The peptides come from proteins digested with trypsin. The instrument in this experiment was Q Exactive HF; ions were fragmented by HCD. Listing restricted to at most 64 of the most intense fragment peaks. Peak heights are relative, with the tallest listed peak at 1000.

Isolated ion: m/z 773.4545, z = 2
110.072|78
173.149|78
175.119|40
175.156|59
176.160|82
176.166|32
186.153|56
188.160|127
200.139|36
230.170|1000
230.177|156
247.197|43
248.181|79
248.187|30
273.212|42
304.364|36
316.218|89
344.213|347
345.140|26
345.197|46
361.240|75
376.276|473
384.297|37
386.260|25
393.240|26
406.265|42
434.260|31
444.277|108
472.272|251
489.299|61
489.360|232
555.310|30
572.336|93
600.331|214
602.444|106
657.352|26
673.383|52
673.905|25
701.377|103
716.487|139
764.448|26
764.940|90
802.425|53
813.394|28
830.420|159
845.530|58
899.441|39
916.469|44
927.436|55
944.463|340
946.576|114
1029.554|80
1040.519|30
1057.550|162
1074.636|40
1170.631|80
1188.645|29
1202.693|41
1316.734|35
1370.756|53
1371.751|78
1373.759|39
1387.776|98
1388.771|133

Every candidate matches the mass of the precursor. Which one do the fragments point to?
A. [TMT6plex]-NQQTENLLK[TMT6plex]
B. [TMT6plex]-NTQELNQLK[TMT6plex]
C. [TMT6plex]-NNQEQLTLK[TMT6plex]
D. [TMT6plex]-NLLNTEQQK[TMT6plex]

Answer: A
For the b and y ions, the match counts are 16 for A, 6 for B, 6 for C and 4 for D.

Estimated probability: 0.99
Fragment assignments:
m/z 376.276: y1
m/z 489.360: y2
m/z 602.444: y3
m/z 716.487: y4
m/z 845.530: y5
m/z 946.576: y6
m/z 1074.636: y7
m/z 1202.693: y8
m/z 344.213: b1
m/z 472.272: b2
m/z 600.331: b3
m/z 701.377: b4
m/z 830.420: b5
m/z 944.463: b6
m/z 1057.550: b7
m/z 1170.631: b8
m/z 813.394: b5-NH3
m/z 927.436: b6-NH3
m/z 1040.519: b7-NH3
m/z 316.218: a1
m/z 444.277: a2
m/z 572.336: a3
m/z 673.383: a4
m/z 802.425: a5
m/z 916.469: a6
m/z 1029.554: a7
m/z 764.448: precursor-H2O 2+
m/z 764.940: precursor-NH3 2+
m/z 345.140: internal TEN
m/z 230.170: cleaved tag